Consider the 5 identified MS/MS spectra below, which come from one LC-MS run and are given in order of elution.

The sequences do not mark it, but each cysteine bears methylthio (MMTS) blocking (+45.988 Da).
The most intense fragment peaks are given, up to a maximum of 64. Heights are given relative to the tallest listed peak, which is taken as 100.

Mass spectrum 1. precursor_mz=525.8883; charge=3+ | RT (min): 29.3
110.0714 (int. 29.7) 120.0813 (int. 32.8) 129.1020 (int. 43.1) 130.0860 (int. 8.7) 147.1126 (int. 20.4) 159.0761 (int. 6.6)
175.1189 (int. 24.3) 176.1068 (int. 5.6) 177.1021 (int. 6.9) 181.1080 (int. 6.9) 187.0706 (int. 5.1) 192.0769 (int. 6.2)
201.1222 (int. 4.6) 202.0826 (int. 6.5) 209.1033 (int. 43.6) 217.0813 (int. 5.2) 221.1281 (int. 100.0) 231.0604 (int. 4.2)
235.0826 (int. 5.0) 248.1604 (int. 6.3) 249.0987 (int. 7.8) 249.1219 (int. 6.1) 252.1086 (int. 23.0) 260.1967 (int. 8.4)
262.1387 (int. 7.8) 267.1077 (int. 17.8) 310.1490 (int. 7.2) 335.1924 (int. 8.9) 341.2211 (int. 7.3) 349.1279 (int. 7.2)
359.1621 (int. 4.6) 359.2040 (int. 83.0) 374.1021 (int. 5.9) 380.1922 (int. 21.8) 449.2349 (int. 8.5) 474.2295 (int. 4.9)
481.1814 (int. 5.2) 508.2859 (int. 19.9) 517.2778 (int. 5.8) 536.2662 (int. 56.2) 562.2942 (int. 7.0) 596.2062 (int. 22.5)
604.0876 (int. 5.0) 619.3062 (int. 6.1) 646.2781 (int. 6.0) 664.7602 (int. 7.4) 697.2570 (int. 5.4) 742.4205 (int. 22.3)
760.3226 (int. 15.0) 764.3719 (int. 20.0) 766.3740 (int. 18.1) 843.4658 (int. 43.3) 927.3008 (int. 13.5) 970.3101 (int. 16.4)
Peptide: NHNDDTDDLSNSTK
Estimated confidence: 0.99
Intensity explained: 32%
Species: Saccharomyces cerevisiae
Annotated peaks:
110.0714 (int. 29.7) [immonium H] 120.0813 (int. 32.8) [none] 129.1020 (int. 43.1) [y1-18] 130.0860 (int. 8.7) [y1-17] 147.1126 (int. 20.4) [y1] 159.0761 (int. 6.6) [none]
175.1189 (int. 24.3) [none] 176.1068 (int. 5.6) [none] 177.1021 (int. 6.9) [none] 181.1080 (int. 6.9) [none] 187.0706 (int. 5.1) [none] 192.0769 (int. 6.2) [none]
201.1222 (int. 4.6) [none] 202.0826 (int. 6.5) [none] 209.1033 (int. 43.6) [none] 217.0813 (int. 5.2) [none] 221.1281 (int. 100.0) [none] 231.0604 (int. 4.2) [none]
235.0826 (int. 5.0) [b2-17] 248.1604 (int. 6.3) [y2] 249.0987 (int. 7.8) [none] 249.1219 (int. 6.1) [none] 252.1086 (int. 23.0) [b2] 260.1967 (int. 8.4) [none]
262.1387 (int. 7.8) [none] 267.1077 (int. 17.8) [none] 310.1490 (int. 7.2) [none] 335.1924 (int. 8.9) [y3] 341.2211 (int. 7.3) [none] 349.1279 (int. 7.2) [b6^2+]
359.1621 (int. 4.6) [none] 359.2040 (int. 83.0) [none] 374.1021 (int. 5.9) [none] 380.1922 (int. 21.8) [none] 449.2349 (int. 8.5) [y4] 474.2295 (int. 4.9) [none]
481.1814 (int. 5.2) [b4] 508.2859 (int. 19.9) [none] 517.2778 (int. 5.8) [none] 536.2662 (int. 56.2) [y5] 562.2942 (int. 7.0) [none] 596.2062 (int. 22.5) [b5]
604.0876 (int. 5.0) [none] 619.3062 (int. 6.1) [none] 646.2781 (int. 6.0) [none] 664.7602 (int. 7.4) [b12^2+] 697.2570 (int. 5.4) [b6] 742.4205 (int. 22.3) [none]
760.3226 (int. 15.0) [none] 764.3719 (int. 20.0) [y7] 766.3740 (int. 18.1) [none] 843.4658 (int. 43.3) [none] 927.3008 (int. 13.5) [b8] 970.3101 (int. 16.4) [none]

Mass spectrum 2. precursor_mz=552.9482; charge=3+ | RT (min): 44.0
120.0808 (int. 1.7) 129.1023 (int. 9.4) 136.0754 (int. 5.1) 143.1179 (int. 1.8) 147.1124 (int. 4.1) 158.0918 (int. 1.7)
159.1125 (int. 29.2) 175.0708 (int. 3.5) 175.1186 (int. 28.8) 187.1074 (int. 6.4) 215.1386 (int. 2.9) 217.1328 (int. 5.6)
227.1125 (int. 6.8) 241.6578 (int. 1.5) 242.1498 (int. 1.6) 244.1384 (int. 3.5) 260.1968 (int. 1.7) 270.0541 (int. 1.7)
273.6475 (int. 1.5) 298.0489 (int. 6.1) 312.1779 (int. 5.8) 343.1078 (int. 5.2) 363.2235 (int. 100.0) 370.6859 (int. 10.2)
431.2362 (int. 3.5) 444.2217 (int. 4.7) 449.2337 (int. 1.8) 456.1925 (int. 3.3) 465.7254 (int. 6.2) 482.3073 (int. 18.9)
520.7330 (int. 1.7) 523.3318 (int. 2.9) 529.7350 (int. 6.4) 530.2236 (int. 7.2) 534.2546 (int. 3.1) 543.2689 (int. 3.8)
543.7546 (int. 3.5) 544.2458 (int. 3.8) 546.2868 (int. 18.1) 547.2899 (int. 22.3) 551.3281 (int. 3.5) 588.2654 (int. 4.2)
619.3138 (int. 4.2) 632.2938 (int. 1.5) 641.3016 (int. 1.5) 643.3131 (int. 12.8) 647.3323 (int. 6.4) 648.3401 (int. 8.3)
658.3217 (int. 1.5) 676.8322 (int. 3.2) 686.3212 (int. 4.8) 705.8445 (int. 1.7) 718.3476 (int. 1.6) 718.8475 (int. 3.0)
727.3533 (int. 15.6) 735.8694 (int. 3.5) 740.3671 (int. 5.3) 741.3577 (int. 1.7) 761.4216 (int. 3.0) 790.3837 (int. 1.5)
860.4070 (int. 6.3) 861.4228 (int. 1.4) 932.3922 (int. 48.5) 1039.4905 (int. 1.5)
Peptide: SVTDEERDSRPPIR
Estimated confidence: 0.90
Intensity explained: 53%
Species: Saccharomyces cerevisiae
Annotated peaks:
120.0808 (int. 1.7) [none] 129.1023 (int. 9.4) [none] 136.0754 (int. 5.1) [none] 143.1179 (int. 1.8) [none] 147.1124 (int. 4.1) [none] 158.0918 (int. 1.7) [y1-17]
159.1125 (int. 29.2) [a2] 175.0708 (int. 3.5) [none] 175.1186 (int. 28.8) [y1] 187.1074 (int. 6.4) [b2] 215.1386 (int. 2.9) [none] 217.1328 (int. 5.6) [none]
227.1125 (int. 6.8) [none] 241.6578 (int. 1.5) [y4^2+] 242.1498 (int. 1.6) [none] 244.1384 (int. 3.5) [internal SR] 260.1968 (int. 1.7) [none] 270.0541 (int. 1.7) [none]
273.6475 (int. 1.5) [none] 298.0489 (int. 6.1) [none] 312.1779 (int. 5.8) [none] 343.1078 (int. 5.2) [none] 363.2235 (int. 100.0) [y6^2+] 370.6859 (int. 10.2) [none]
431.2362 (int. 3.5) [none] 444.2217 (int. 4.7) [none] 449.2337 (int. 1.8) [none] 456.1925 (int. 3.3) [none] 465.7254 (int. 6.2) [none] 482.3073 (int. 18.9) [y4]
520.7330 (int. 1.7) [none] 523.3318 (int. 2.9) [none] 529.7350 (int. 6.4) [none] 530.2236 (int. 7.2) [none] 534.2546 (int. 3.1) [none] 543.2689 (int. 3.8) [none]
543.7546 (int. 3.5) [none] 544.2458 (int. 3.8) [none] 546.2868 (int. 18.1) [none] 547.2899 (int. 22.3) [none] 551.3281 (int. 3.5) [none] 588.2654 (int. 4.2) [b10^2+]
619.3138 (int. 4.2) [y10-17^2+] 632.2938 (int. 1.5) [none] 641.3016 (int. 1.5) [none] 643.3131 (int. 12.8) [none] 647.3323 (int. 6.4) [none] 648.3401 (int. 8.3) [none]
658.3217 (int. 1.5) [none] 676.8322 (int. 3.2) [y11-17^2+] 686.3212 (int. 4.8) [none] 705.8445 (int. 1.7) [none] 718.3476 (int. 1.6) [none] 718.8475 (int. 3.0) [none]
727.3533 (int. 15.6) [y12-17^2+] 735.8694 (int. 3.5) [y12^2+] 740.3671 (int. 5.3) [none] 741.3577 (int. 1.7) [none] 761.4216 (int. 3.0) [none] 790.3837 (int. 1.5) [none]
860.4070 (int. 6.3) [none] 861.4228 (int. 1.4) [none] 932.3922 (int. 48.5) [b8] 1039.4905 (int. 1.5) [none]

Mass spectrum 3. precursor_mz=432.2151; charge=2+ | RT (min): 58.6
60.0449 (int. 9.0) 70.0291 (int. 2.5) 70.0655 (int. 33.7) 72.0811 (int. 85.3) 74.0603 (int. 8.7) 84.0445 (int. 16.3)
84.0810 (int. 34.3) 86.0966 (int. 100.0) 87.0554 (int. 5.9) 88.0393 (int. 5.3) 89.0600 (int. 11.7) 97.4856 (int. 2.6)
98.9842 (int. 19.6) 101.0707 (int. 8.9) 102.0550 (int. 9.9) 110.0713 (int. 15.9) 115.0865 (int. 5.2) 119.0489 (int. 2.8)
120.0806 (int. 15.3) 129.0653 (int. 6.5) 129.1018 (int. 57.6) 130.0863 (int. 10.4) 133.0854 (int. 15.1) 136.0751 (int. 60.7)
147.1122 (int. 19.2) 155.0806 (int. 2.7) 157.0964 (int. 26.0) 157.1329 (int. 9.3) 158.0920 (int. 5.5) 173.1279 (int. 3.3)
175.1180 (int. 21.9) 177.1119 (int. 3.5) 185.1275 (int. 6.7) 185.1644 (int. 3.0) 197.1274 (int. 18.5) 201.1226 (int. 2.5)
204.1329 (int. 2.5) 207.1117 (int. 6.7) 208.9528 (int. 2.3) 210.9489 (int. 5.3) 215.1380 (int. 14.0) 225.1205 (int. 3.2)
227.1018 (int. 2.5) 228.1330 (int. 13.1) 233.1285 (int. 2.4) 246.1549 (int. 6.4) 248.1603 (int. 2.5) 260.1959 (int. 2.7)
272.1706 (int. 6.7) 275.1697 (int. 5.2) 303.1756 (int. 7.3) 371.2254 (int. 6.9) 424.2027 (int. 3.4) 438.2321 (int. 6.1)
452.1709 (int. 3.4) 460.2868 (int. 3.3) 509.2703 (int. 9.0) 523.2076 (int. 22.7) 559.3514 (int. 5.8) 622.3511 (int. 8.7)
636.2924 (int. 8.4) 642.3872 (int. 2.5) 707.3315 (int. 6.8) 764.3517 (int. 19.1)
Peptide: VGALACQR
Estimated confidence: 0.99
Intensity explained: 50%
Species: Saccharomyces cerevisiae
Annotated peaks:
60.0449 (int. 9.0) [none] 70.0291 (int. 2.5) [none] 70.0655 (int. 33.7) [none] 72.0811 (int. 85.3) [immonium V] 74.0603 (int. 8.7) [none] 84.0445 (int. 16.3) [immonium Q-17]
84.0810 (int. 34.3) [none] 86.0966 (int. 100.0) [immonium L/I] 87.0554 (int. 5.9) [none] 88.0393 (int. 5.3) [none] 89.0600 (int. 11.7) [none] 97.4856 (int. 2.6) [none]
98.9842 (int. 19.6) [none] 101.0707 (int. 8.9) [immonium Q] 102.0550 (int. 9.9) [none] 110.0713 (int. 15.9) [none] 115.0865 (int. 5.2) [none] 119.0489 (int. 2.8) [none]
120.0806 (int. 15.3) [none] 129.0653 (int. 6.5) [internal GA] 129.1018 (int. 57.6) [a2] 130.0863 (int. 10.4) [none] 133.0854 (int. 15.1) [none] 136.0751 (int. 60.7) [none]
147.1122 (int. 19.2) [none] 155.0806 (int. 2.7) [none] 157.0964 (int. 26.0) [b2] 157.1329 (int. 9.3) [internal AL-28] 158.0920 (int. 5.5) [y1-17] 173.1279 (int. 3.3) [none]
175.1180 (int. 21.9) [y1] 177.1119 (int. 3.5) [none] 185.1275 (int. 6.7) [internal AL] 185.1644 (int. 3.0) [none] 197.1274 (int. 18.5) [none] 201.1226 (int. 2.5) [none]
204.1329 (int. 2.5) [none] 207.1117 (int. 6.7) [none] 208.9528 (int. 2.3) [none] 210.9489 (int. 5.3) [none] 215.1380 (int. 14.0) [none] 225.1205 (int. 3.2) [none]
227.1018 (int. 2.5) [none] 228.1330 (int. 13.1) [b3] 233.1285 (int. 2.4) [none] 246.1549 (int. 6.4) [none] 248.1603 (int. 2.5) [none] 260.1959 (int. 2.7) [none]
272.1706 (int. 6.7) [none] 275.1697 (int. 5.2) [none] 303.1756 (int. 7.3) [y2] 371.2254 (int. 6.9) [none] 424.2027 (int. 3.4) [none] 438.2321 (int. 6.1) [none]
452.1709 (int. 3.4) [y3] 460.2868 (int. 3.3) [none] 509.2703 (int. 9.0) [none] 523.2076 (int. 22.7) [y4] 559.3514 (int. 5.8) [none] 622.3511 (int. 8.7) [none]
636.2924 (int. 8.4) [y5] 642.3872 (int. 2.5) [none] 707.3315 (int. 6.8) [y6] 764.3517 (int. 19.1) [y7]

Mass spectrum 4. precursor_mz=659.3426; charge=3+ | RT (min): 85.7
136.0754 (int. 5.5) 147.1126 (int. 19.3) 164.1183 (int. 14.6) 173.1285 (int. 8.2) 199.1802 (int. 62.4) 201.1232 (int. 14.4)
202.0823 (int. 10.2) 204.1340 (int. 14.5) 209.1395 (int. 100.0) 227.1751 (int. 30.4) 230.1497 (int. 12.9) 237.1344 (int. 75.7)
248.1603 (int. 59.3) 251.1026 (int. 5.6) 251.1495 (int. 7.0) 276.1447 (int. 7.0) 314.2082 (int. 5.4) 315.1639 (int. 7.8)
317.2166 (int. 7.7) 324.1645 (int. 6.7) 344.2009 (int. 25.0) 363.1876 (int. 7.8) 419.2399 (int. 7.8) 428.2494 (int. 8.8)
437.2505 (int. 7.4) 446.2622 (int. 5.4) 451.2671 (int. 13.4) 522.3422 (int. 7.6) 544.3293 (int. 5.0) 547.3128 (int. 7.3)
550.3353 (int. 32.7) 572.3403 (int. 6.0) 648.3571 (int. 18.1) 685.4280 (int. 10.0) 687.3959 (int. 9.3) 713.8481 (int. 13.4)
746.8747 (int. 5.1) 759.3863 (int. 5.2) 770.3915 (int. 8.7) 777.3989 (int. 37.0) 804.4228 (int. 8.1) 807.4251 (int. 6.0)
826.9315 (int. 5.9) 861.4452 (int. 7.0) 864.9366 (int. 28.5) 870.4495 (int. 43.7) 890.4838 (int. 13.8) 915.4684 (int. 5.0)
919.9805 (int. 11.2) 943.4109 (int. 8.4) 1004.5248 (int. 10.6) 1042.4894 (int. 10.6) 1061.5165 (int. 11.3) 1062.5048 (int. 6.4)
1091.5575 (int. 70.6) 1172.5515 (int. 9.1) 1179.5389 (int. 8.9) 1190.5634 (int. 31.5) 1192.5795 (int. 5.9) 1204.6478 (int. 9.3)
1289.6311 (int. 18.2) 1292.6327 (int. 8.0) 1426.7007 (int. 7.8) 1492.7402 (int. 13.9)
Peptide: HVSILHVEQELRGDDTK
Estimated confidence: 0.99
Intensity explained: 68%
Species: Saccharomyces cerevisiae
Annotated peaks:
136.0754 (int. 5.5) [none] 147.1126 (int. 19.3) [y1] 164.1183 (int. 14.6) [none] 173.1285 (int. 8.2) [internal SI-28] 199.1802 (int. 62.4) [internal IL-28] 201.1232 (int. 14.4) [internal SI]
202.0823 (int. 10.2) [none] 204.1340 (int. 14.5) [none] 209.1395 (int. 100.0) [a2] 227.1751 (int. 30.4) [internal IL] 230.1497 (int. 12.9) [y2-18] 237.1344 (int. 75.7) [b2]
248.1603 (int. 59.3) [y2] 251.1026 (int. 5.6) [none] 251.1495 (int. 7.0) [internal LH] 276.1447 (int. 7.0) [none] 314.2082 (int. 5.4) [internal SIL] 315.1639 (int. 7.8) [none]
317.2166 (int. 7.7) [none] 324.1645 (int. 6.7) [b3] 344.2009 (int. 25.0) [b6^2+] 363.1876 (int. 7.8) [y3] 419.2399 (int. 7.8) [b4-18] 428.2494 (int. 8.8) [none]
437.2505 (int. 7.4) [b4] 446.2622 (int. 5.4) [none] 451.2671 (int. 13.4) [internal SILH] 522.3422 (int. 7.6) [a5] 544.3293 (int. 5.0) [none] 547.3128 (int. 7.3) [none]
550.3353 (int. 32.7) [b5] 572.3403 (int. 6.0) [none] 648.3571 (int. 18.1) [none] 685.4280 (int. 10.0) [none] 687.3959 (int. 9.3) [b6] 713.8481 (int. 13.4) [y12^2+]
746.8747 (int. 5.1) [none] 759.3863 (int. 5.2) [none] 770.3915 (int. 8.7) [y13^2+] 777.3989 (int. 37.0) [none] 804.4228 (int. 8.1) [y7] 807.4251 (int. 6.0) [b14^2+]
826.9315 (int. 5.9) [y14^2+] 861.4452 (int. 7.0) [y15-18^2+] 864.9366 (int. 28.5) [b15^2+] 870.4495 (int. 43.7) [y15^2+] 890.4838 (int. 13.8) [none] 915.4684 (int. 5.0) [b16^2+]
919.9805 (int. 11.2) [y16^2+] 943.4109 (int. 8.4) [none] 1004.5248 (int. 10.6) [none] 1042.4894 (int. 10.6) [none] 1061.5165 (int. 11.3) [y9] 1062.5048 (int. 6.4) [none]
1091.5575 (int. 70.6) [none] 1172.5515 (int. 9.1) [y10-18] 1179.5389 (int. 8.9) [none] 1190.5634 (int. 31.5) [y10] 1192.5795 (int. 5.9) [none] 1204.6478 (int. 9.3) [none]
1289.6311 (int. 18.2) [y11] 1292.6327 (int. 8.0) [none] 1426.7007 (int. 7.8) [y12] 1492.7402 (int. 13.9) [none]

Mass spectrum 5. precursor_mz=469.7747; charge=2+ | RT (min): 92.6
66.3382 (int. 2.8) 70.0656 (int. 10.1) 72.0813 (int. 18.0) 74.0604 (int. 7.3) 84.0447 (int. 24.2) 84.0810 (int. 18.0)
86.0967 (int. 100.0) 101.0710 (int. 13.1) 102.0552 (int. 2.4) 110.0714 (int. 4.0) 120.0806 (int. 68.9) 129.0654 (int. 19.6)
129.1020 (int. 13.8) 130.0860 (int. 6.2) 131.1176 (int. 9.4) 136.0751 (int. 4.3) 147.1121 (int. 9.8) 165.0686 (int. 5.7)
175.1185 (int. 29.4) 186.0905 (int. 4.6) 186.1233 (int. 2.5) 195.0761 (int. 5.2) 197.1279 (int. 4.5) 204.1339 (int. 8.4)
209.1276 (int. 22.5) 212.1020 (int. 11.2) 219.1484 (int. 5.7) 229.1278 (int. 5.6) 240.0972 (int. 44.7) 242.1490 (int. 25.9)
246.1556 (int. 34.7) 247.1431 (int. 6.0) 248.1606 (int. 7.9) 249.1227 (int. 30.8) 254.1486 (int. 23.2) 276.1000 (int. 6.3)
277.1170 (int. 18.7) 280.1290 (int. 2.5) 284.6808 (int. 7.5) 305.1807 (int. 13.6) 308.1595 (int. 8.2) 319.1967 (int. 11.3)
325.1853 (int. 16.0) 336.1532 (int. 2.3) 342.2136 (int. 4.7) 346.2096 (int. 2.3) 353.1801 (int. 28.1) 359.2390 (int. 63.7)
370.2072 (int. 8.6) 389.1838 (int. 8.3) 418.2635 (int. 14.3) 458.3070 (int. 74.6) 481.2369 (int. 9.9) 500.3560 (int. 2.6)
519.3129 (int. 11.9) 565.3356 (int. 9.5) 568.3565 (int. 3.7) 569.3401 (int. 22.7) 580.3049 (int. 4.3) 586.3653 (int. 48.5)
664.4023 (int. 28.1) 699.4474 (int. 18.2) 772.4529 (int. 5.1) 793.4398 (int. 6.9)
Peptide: [-17.0265]-QQLQVLAR
Estimated confidence: 0.99
Intensity explained: 57%
Species: Saccharomyces cerevisiae
Annotated peaks:
66.3382 (int. 2.8) [none] 70.0656 (int. 10.1) [none] 72.0813 (int. 18.0) [immonium V] 74.0604 (int. 7.3) [none] 84.0447 (int. 24.2) [a1] 84.0810 (int. 18.0) [none]
86.0967 (int. 100.0) [immonium L/I] 101.0710 (int. 13.1) [immonium Q] 102.0552 (int. 2.4) [none] 110.0714 (int. 4.0) [none] 120.0806 (int. 68.9) [none] 129.0654 (int. 19.6) [none]
129.1020 (int. 13.8) [none] 130.0860 (int. 6.2) [none] 131.1176 (int. 9.4) [none] 136.0751 (int. 4.3) [none] 147.1121 (int. 9.8) [none] 165.0686 (int. 5.7) [none]
175.1185 (int. 29.4) [y1] 186.0905 (int. 4.6) [none] 186.1233 (int. 2.5) [none] 195.0761 (int. 5.2) [none] 197.1279 (int. 4.5) [none] 204.1339 (int. 8.4) [none]
209.1276 (int. 22.5) [none] 212.1020 (int. 11.2) [a2] 219.1484 (int. 5.7) [none] 229.1278 (int. 5.6) [y2-17] 240.0972 (int. 44.7) [b2] 242.1490 (int. 25.9) [internal QL]
246.1556 (int. 34.7) [y2] 247.1431 (int. 6.0) [none] 248.1606 (int. 7.9) [none] 249.1227 (int. 30.8) [none] 254.1486 (int. 23.2) [none] 276.1000 (int. 6.3) [none]
277.1170 (int. 18.7) [none] 280.1290 (int. 2.5) [none] 284.6808 (int. 7.5) [none] 305.1807 (int. 13.6) [none] 308.1595 (int. 8.2) [none] 319.1967 (int. 11.3) [none]
325.1853 (int. 16.0) [a3] 336.1532 (int. 2.3) [b3-17] 342.2136 (int. 4.7) [y3-17] 346.2096 (int. 2.3) [none] 353.1801 (int. 28.1) [b3] 359.2390 (int. 63.7) [y3]
370.2072 (int. 8.6) [internal QLQ] 389.1838 (int. 8.3) [none] 418.2635 (int. 14.3) [none] 458.3070 (int. 74.6) [y4] 481.2369 (int. 9.9) [b4] 500.3560 (int. 2.6) [none]
519.3129 (int. 11.9) [none] 565.3356 (int. 9.5) [none] 568.3565 (int. 3.7) [none] 569.3401 (int. 22.7) [y5-17] 580.3049 (int. 4.3) [b5] 586.3653 (int. 48.5) [y5]
664.4023 (int. 28.1) [none] 699.4474 (int. 18.2) [y6] 772.4529 (int. 5.1) [none] 793.4398 (int. 6.9) [none]

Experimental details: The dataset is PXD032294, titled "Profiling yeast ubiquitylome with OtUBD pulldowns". Organism of origin: Saccharomyces cerevisiae. The sample: material: whole cell lysate, affinity pulldown eluate; medium: YPD; time: mid-exponential phase. Protein digestion was performed with trypsin. Which instrument? Q Exactive.